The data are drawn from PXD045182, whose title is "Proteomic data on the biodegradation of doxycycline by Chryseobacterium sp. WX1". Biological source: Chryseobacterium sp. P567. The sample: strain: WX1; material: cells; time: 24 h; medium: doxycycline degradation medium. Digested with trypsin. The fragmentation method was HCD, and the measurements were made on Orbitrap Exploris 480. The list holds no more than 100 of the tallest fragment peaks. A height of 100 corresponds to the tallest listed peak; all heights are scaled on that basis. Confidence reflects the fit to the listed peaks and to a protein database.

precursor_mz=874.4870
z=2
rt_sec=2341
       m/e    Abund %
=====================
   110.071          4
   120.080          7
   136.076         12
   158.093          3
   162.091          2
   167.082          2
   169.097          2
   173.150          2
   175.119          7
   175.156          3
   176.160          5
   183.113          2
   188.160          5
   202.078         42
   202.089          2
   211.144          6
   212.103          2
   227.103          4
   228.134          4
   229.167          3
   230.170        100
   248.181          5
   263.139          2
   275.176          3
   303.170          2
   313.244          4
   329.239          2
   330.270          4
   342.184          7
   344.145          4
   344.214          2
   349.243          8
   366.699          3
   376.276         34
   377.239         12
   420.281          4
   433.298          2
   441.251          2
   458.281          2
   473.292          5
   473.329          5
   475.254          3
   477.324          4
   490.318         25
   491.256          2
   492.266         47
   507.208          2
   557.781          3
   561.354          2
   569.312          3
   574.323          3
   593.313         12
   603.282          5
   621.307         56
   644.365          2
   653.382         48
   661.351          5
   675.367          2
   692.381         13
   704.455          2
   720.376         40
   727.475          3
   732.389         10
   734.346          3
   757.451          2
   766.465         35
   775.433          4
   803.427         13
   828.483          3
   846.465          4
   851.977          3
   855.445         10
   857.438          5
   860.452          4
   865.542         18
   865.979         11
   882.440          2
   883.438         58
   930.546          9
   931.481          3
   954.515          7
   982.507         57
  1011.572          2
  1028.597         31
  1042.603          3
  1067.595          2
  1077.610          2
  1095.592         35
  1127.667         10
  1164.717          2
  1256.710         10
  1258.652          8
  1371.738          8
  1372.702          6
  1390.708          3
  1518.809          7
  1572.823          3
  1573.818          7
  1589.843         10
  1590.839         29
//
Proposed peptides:
1. [TMT6plex]-FDEVYVIYNK[TMT6plex] [confident]
PTMs: a TMT 6/10/11-plex tag on the N-terminus and a TMT 6/10/11-plex tag on K10 | Mass error: -0.2 ppm | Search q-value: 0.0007 | Residues whose order the peaks leave open: none
Fragment ions: [(120.080, "imm F"), (136.076, "imm Y"), (230.170, "intact tag"), (263.139, "int(VY)"), (344.145, "int(DEV)"), (349.243, "a(1)"), (376.276, "y(1)"), (377.239, "b(1)"), (473.292, "y(2)-NH3"), (490.318, "y(2)"), (492.266, "b(2)"), (507.208, "int(DEVY)"), (593.313, "a(3)"), (621.307, "b(3)"), (653.382, "y(3)"), (692.381, "a(4)"), (720.376, "b(4)"), (766.465, "y(4)"), (855.445, "a(5)"), (865.542, "y(5)"), (865.979, "p-NH3^2"), (883.438, "b(5)"), (954.515, "a(6)"), (982.507, "b(6)"), (1011.572, "y(6)-NH3"), (1028.597, "y(6)"), (1067.595, "a(7)"), (1095.592, "b(7)"), (1127.667, "y(7)"), (1256.710, "y(8)"), (1258.652, "b(8)"), (1371.738, "y(9)"), (1372.702, "b(9)")]